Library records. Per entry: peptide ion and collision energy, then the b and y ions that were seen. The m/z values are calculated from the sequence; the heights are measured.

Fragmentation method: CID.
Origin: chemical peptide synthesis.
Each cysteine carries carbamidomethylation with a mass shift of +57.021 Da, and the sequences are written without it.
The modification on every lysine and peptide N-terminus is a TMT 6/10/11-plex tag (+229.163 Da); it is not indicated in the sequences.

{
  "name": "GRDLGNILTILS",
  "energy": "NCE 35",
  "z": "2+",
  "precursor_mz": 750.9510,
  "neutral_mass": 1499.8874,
  "mz_values": [287.192, 421.738, 433.266, 443.293, 478.280, 534.822, 546.350, 558.320, 585.346, 641.888, 671.404, 698.430, 728.425, 842.468, 943.582, 955.552, 1068.636, 1169.684, 1282.768],
  "intensity_values": [20, 20, 20, 10, 50, 110, 10, 90, 360, 490, 20, 1000, 130, 20, 20, 30, 110, 20, 40],
  "assignment": ["b1", "b6++", "y4", "b2", "b7++", "b8++", "y5", "b3", "b9++", "b10++", "b4", "b11++", "b5", "b6", "y9", "b7", "b8", "b9", "b10"]
}

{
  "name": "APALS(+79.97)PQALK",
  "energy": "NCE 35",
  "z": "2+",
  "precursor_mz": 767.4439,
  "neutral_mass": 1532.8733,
  "mz_values": [301.207, 376.276, 393.258, 398.260, 469.297, 476.757, 489.360, 533.299, 560.397, 568.818, 582.381, 617.344, 688.456, 749.380, 785.508, 846.432, 952.507, 974.491, 1045.528, 1065.591, 1136.628, 1158.612, 1233.681],
  "intensity_values": [280, 810, 10, 20, 70, 20, 250, 20, 110, 180, 120, 140, 220, 380, 1000, 10, 50, 50, 160, 30, 120, 720, 220],
  "assignment": ["b1", "y1", "y5++", "b2", "b3", "y6++", "y2", "y7++", "y3", "y8++", "b4", "y9++", "y4", "b5", "y5", "b6", "y6", "b7", "b8", "y7", "y8", "b9", "y9"]
}

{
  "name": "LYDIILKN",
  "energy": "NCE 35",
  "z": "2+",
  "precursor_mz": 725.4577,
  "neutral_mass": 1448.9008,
  "mz_values": [343.254, 358.747, 472.803, 490.319, 506.318, 554.334, 603.403, 621.345, 659.431, 734.429, 829.571, 847.513, 944.598, 960.597, 1107.661],
  "intensity_values": [170, 10, 30, 130, 110, 20, 160, 1000, 910, 130, 550, 180, 110, 130, 210],
  "assignment": ["b1", "y4++", "y6++", "y2", "b2", "y7++", "y3", "b3", "b7++", "b4", "y5", "b5", "y6", "b6", "y7"]
}

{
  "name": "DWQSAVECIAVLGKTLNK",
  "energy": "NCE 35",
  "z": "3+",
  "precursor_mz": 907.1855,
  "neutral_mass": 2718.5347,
  "mz_values": [345.197, 352.729, 376.276, 490.319, 531.276, 559.869, 603.403, 616.411, 659.335, 665.945, 701.463, 704.450, 746.367, 758.005, 817.404, 838.021, 916.473, 952.076, 987.595, 1008.553, 1031.111, 1045.515, 1059.077, 1061.708, 1095.140, 1115.619, 1118.730, 1172.640, 1188.180, 1205.546, 1231.814, 1318.630, 1330.882, 1389.667, 1401.919, 1488.735, 1515.003, 1601.819, 1658.841],
  "intensity_values": [355, 16, 613, 323, 177, 323, 371, 484, 500, 306, 177, 629, 468, 258, 774, 500, 419, 242, 274, 242, 403, 419, 387, 145, 161, 355, 1000, 887, 613, 290, 564, 194, 258, 242, 242, 274, 48, 145, 210],
  "assignment": ["b1", "y4++", "y1", "y2", "b2", "y6++", "y3", "y7++", "b3", "y8++", "y9++", "y4", "b4", "y10++", "b5", "y11++", "b6", "y13++", "y14++", "b14++", "y15++", "b7", "b15++", "y5", "y16++", "b16++", "y6", "b17++", "y17++", "b8", "y7", "b9", "y8", "b10", "y9", "b11", "y10", "b12", "b13"]
}

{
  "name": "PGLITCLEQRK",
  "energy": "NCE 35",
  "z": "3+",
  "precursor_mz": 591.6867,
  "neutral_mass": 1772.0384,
  "mz_values": [188.642, 266.692, 330.721, 376.276, 384.244, 451.785, 497.328, 532.377, 582.324, 610.413, 638.866, 660.435, 695.408, 699.392, 711.460, 723.919, 789.478, 871.491, 902.562, 984.575, 1062.593, 1113.618, 1163.640, 1241.676, 1276.724],
  "intensity_values": [40, 40, 1000, 460, 100, 80, 380, 120, 320, 340, 360, 80, 120, 240, 160, 340, 60, 200, 20, 100, 40, 380, 80, 20, 20],
  "assignment": ["y1++", "y2++", "y3++", "y1", "b2", "y5++", "b3", "y2", "y7++", "b4", "y8++", "y3", "y9++", "b10++", "b5", "y10++", "y4", "b6", "y5", "b7", "y6", "b8", "y7", "b9", "y8"]
}

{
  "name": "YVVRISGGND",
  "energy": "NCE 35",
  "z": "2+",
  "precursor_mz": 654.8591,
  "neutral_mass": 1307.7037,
  "mz_values": [248.088, 359.678, 362.131, 393.234, 409.212, 430.781, 449.163, 458.746, 474.297, 492.302, 502.808, 531.319, 562.247, 588.340, 591.370, 718.348, 747.471, 817.416, 860.556, 916.485, 947.588, 1004.609, 1061.630],
  "intensity_values": [50, 20, 60, 270, 30, 80, 50, 30, 140, 320, 100, 280, 160, 1000, 350, 110, 120, 220, 40, 380, 40, 10, 40],
  "assignment": ["y2", "y7++", "y4", "b1", "y8++", "b5++", "y5", "y9++", "b6++", "b2", "b7++", "b8++", "y6", "b9++", "b3", "y7", "b4", "y8", "b5", "y9", "b6", "b7", "b8"]
}

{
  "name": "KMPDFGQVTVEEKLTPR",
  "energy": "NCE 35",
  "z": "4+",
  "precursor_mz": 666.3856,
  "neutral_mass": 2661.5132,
  "mz_values": [272.172, 294.218, 359.738, 373.219, 400.910, 408.264, 422.284, 434.592, 465.778, 486.303, 486.806, 529.309, 539.312, 551.327, 567.823, 578.331, 587.428, 600.861, 616.674, 631.852, 649.025, 651.385, 681.386, 692.705, 700.919, 718.469, 726.413, 731.910, 764.108, 764.948, 781.444, 793.459, 797.790, 815.521, 830.141, 843.561, 845.966, 866.993, 910.487, 924.507, 930.548, 972.604, 1038.553, 1101.646, 1145.658, 1200.715, 1301.763],
  "intensity_values": [46, 103, 149, 46, 23, 11, 161, 46, 1000, 34, 207, 23, 80, 69, 57, 57, 126, 80, 92, 34, 218, 287, 149, 69, 103, 80, 138, 103, 138, 126, 57, 149, 253, 23, 241, 46, 172, 460, 115, 34, 23, 149, 46, 92, 11, 23, 23],
  "assignment": ["y2", "b1++", "b2++", "y3", "y8+++", "b3++", "y5++", "y9+++", "b4++", "y4", "y6++", "y12+++", "b5++", "y7++", "b6++", "y13+++", "b1", "y8++", "y14+++", "b7++", "y15+++", "y9++", "b8++", "y16+++", "y10++", "b2", "b13+++", "b9++", "b14+++", "y11++", "b10++", "y12++", "b15+++", "b3", "b16+++", "y5", "b11++", "y13++", "b12++", "y14++", "b4", "y6", "y16++", "y7", "b14++", "y8", "y9"]
}

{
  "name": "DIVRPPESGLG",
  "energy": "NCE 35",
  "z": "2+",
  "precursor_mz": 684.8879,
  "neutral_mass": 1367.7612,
  "mz_values": [333.177, 345.197, 405.755, 454.282, 456.251, 458.281, 512.793, 518.803, 557.350, 559.272, 562.319, 590.830, 647.372, 656.325, 713.451, 810.503, 812.426, 911.495, 1024.579, 1036.599, 1123.631, 1180.652],
  "intensity_values": [10, 440, 20, 40, 20, 270, 20, 530, 310, 60, 120, 260, 580, 1000, 350, 20, 190, 320, 500, 30, 10, 40],
  "assignment": ["y4", "b1", "b5++", "b6++", "y9++", "b2", "y10++", "b7++", "b3", "y6", "b8++", "b9++", "b10++", "y7", "b4", "b5", "y8", "y9", "y10", "b7", "b8", "b9"]
}

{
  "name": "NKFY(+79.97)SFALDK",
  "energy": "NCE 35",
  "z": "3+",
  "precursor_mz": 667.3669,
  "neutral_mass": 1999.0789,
  "mz_values": [338.216, 344.213, 351.239, 376.276, 424.773, 455.266, 491.303, 546.288, 576.781, 589.804, 604.387, 650.315, 675.424, 698.857, 701.471, 755.399, 812.912, 822.492, 828.944, 848.539, 909.524, 1091.569, 1152.554, 1178.601, 1299.622],
  "intensity_values": [30, 60, 170, 750, 190, 10, 360, 340, 30, 270, 380, 110, 190, 650, 70, 440, 1000, 170, 90, 20, 150, 20, 30, 50, 20],
  "assignment": ["y4++", "b1", "b2++", "y1", "b3++", "y6++", "y2", "b4++", "y7++", "b5++", "y3", "y8++", "y4", "b7++", "b2", "b8++", "b9++", "y5", "y9++", "b3", "y6", "b4", "y7", "b5", "y8"]
}

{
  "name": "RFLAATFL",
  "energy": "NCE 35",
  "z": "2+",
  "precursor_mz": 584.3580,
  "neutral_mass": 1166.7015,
  "mz_values": [279.170, 359.234, 380.218, 386.271, 394.753, 445.276, 518.811, 533.340, 646.424, 717.461, 788.498, 889.546, 1036.614],
  "intensity_values": [130, 60, 10, 40, 100, 340, 1000, 20, 40, 60, 150, 260, 50],
  "assignment": ["y2", "b4++", "y3", "b1", "b5++", "b6++", "b7++", "b2", "b3", "b4", "b5", "b6", "b7"]
}